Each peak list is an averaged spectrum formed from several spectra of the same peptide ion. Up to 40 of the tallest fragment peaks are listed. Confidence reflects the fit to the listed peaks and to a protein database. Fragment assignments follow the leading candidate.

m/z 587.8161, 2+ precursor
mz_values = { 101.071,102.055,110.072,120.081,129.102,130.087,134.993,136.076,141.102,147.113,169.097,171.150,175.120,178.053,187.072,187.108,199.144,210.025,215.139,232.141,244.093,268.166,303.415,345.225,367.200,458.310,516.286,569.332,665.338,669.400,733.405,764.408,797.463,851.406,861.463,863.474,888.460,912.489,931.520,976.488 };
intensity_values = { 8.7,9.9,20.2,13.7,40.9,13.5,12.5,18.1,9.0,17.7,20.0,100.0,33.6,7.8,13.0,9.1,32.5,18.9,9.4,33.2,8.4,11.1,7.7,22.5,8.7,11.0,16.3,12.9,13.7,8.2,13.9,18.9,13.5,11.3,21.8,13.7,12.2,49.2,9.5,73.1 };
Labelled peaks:
mz,ion
171.150,a2
976.488,y9
912.489,y9-CH4SO
175.120,y1
232.141,y2
199.144,b2
345.225,y3
861.463,y8
733.405,y6
797.463,y8-CH4SO
458.310,y4
101.071,immonium Q
244.093,int DGA
669.400,y6-CH4SO
Potential peptides:
* VVDGAM(+15.99)QIIGR [almost certain, 99%]
Mods: oxidation on M6 | Chemical formula: C49H87N15O16S | Explained intensity: 54% | Backbone bonds with an ion: 7 of 10

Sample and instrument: The biological material was derived from Escherichia coli. Fragmentation | HCD.